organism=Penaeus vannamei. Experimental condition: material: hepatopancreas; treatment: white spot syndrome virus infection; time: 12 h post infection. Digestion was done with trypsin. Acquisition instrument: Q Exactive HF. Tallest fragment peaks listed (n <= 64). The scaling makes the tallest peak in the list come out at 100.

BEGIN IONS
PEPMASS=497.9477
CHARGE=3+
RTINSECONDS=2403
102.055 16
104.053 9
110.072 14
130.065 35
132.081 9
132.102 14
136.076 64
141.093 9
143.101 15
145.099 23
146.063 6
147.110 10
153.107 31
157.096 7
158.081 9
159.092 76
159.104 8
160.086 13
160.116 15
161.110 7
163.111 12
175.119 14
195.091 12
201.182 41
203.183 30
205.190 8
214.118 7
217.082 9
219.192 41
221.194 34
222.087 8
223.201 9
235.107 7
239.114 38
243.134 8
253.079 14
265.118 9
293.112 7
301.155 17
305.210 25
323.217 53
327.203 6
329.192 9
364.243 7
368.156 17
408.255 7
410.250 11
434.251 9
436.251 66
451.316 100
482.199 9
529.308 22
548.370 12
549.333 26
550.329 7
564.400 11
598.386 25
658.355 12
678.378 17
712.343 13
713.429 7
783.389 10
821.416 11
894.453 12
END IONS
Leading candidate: [+304.2054]-MLETDFK[+304.2054]
P(correct): 95%
Mods: an iTRAQ 8-plex tag on the N-terminus and an iTRAQ 8-plex tag on K7
Chemical formula: C53[13C]14H110N14[15N]2O19S
Calculated monoisotopic mass: 1490.8264 Da
Precursor error: -3.5 ppm
Share of listed intensity explained: 25%
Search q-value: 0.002
Source protein: Failed axon connections-like (C7M84_007203, A0A423TD11)
Location: 222-228
Organism: Penaeus vannamei
Neutral mass: 1490.821 Da
Identified fragments: 102.055 is Imm-E | 104.053 is Imm-M | 305.210 is cleaved tag | 408.255 is a1 | 436.251 is b1 | 451.316 is y1 | 549.333 is b2 | 598.386 is y2 | 678.378 is b3 | 894.453 is b5